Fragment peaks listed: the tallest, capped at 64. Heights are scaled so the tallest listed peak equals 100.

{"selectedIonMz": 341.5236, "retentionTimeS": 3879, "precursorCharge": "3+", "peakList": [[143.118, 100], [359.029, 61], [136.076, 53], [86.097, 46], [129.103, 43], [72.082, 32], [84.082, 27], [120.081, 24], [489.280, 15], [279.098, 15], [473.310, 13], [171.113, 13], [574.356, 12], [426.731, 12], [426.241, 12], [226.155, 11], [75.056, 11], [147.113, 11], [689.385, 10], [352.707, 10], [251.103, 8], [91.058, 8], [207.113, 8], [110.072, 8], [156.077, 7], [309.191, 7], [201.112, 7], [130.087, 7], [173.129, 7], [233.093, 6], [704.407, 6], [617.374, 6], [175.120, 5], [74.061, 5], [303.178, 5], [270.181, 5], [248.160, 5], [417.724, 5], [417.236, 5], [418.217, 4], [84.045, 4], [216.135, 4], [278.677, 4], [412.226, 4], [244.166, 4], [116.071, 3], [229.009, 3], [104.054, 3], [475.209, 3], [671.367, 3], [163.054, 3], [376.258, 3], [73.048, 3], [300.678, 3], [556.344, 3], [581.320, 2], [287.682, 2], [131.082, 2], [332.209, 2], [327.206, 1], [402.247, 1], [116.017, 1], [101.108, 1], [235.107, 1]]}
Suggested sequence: [+42.0106]-KYDTPKTK, 98%
Modifications: acetylation on the N-terminus
Elemental formula: C46H75N11O15
Theoretical neutral mass: 1021.5444 Da
Precursor error: +4.5 ppm
Intensity explained: 48%
Source protein: Translocon-associated protein subunit beta (SSR2, P43308)
Taxon: Homo sapiens
Residues whose order the peaks leave open: none
Explained peaks: 74.061 y1++, 84.082 imm(K-NH3), 101.108 imm(K), 116.071 y2-NH3++, 129.103 y1-H2O, 130.087 y1-NH3, 136.076 imm(Y), 143.118 a1, 147.113 y1, 171.113 b1, 248.160 y2, 278.677 y5-H2O++, 287.682 y5++, 309.191 int. TPK-H2O, 327.206 int. TPK, 376.258 y3, 417.724 y7-H2O++, 418.217 y7-NH3++, 426.731 y7++, 473.310 y4, 556.344 y5-H2O, 574.356 y5, 671.367 y6-H2O, 689.385 y6

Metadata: Species: Homo sapiens. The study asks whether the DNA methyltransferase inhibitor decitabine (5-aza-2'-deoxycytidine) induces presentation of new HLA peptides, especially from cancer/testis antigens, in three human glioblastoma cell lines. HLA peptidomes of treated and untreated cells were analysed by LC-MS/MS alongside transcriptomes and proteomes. The sample: material: glioblastoma cell line cells. Precursor fragmentation: HCD.